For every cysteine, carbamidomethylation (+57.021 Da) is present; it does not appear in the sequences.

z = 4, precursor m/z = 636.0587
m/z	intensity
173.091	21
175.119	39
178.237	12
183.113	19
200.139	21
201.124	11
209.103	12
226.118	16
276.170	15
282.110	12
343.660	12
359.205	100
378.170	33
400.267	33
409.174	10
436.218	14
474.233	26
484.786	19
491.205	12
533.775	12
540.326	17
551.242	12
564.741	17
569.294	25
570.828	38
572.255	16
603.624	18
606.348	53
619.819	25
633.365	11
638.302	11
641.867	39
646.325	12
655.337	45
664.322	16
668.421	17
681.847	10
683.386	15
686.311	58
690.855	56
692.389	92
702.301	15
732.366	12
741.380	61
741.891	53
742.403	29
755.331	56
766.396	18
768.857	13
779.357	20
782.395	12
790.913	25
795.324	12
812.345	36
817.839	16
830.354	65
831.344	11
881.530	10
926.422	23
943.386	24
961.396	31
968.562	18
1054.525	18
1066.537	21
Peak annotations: y1 (175.119) | y3 (400.267) | y5 (638.302) | y6 (766.396) | y9 (1066.537) | y9++ (533.775) | y10++ (569.294) | y11++ (619.819) | y12++ (655.337) | y13++ (690.855) | y14++ (741.380) | y15++ (790.913) | b6 (702.301) | b8 (830.354) | b9 (961.396) | y5-H3PO4 (540.326) | y6-H3PO4 (668.421) | y8-H3PO4 (881.530) | y9-H3PO4 (968.562) | y9-H3PO4++ (484.786) | y11-H3PO4++ (570.828) | y12-H3PO4++ (606.348) | y12-H2O++ (646.325) | y13-H3PO4++ (641.867) | y13-H2O++ (681.847) | y14-H3PO4++ (692.389) | y14-H2O++ (732.366) | y15-NH3++ (782.395) | b8-H2O (812.345) | b9-H2O (943.386) | a2 (200.139) | int TA (173.091) | int VT-H2O (183.113) | int VT (201.124)
Suggested sequence: QVDTEEAGMVTAATASNVKAS(+79.97)PKR (high, 99%)
Mods: phosphorylation on S21 | Chemical formula: C101H174N31O41PS | Calculated monoisotopic mass: 2540.1942 Da | Error: +4.5 ppm | Matched intensity: 58% | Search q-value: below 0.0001 | Species: Mus musculus | Observed mass: 2540.206 Da | Order not fixed by the main ion series: Q1-E6, A7-G8, S16-V18, A20-S21, P22-K23

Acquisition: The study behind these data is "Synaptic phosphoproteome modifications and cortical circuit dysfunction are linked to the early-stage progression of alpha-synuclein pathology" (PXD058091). Sampled organism(s): Mus musculus. Conditions of this sample: strain: C57; material: sensorimotor cortex homogenate; treatment: monomeric alpha-synuclein (control); time: 3 months post-injection; extract: phosphopeptide enrichment (PolyMAC). Protease for the digest: trypsin. Instrument: Orbitrap Fusion Lumos, HCD.